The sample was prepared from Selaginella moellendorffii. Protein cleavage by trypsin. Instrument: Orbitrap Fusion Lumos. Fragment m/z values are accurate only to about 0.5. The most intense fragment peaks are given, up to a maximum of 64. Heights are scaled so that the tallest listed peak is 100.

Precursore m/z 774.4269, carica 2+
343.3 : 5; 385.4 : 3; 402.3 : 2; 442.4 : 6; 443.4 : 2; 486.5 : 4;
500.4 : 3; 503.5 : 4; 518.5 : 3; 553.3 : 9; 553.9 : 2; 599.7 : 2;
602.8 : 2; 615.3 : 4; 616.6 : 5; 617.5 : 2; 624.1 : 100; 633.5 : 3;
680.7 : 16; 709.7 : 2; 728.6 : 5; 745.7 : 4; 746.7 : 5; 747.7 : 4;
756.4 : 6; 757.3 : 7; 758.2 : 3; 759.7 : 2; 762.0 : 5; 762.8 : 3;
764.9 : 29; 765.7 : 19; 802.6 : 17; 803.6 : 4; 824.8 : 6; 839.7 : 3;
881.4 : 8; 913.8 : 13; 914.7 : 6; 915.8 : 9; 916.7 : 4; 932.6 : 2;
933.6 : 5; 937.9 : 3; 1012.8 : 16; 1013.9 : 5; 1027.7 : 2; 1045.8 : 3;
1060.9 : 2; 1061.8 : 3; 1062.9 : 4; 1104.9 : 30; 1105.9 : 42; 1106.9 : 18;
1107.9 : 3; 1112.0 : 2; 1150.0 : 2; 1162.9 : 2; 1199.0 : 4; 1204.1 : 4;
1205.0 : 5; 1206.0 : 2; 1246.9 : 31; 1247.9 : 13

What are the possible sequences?
TSIPSFLGELTNLR
Probability: 0.99
Alternatives: none

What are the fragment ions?
y3-NH3 385.4; y3 402.3; y4 503.5; y5 616.6; y5 M+1 617.5; y11^2 624.1; b6 633.5; y12^2 680.7; y6 745.7; b7 746.7; y7 802.6; y8 915.8; y8 M+1 916.7; b9 932.6; b10-H2O 1027.7; y9 1062.9; y11 1246.9; y11 M+1 1247.9

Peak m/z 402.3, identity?
mz=402.3; ion=y3; description=the last 3 residues (NLR), charge 1+

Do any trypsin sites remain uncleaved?
Count: 0.

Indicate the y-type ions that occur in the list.
y3, y4, y5, y6, y7, y8, y9, y11 and y12.

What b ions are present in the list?
b6, b7 and b9.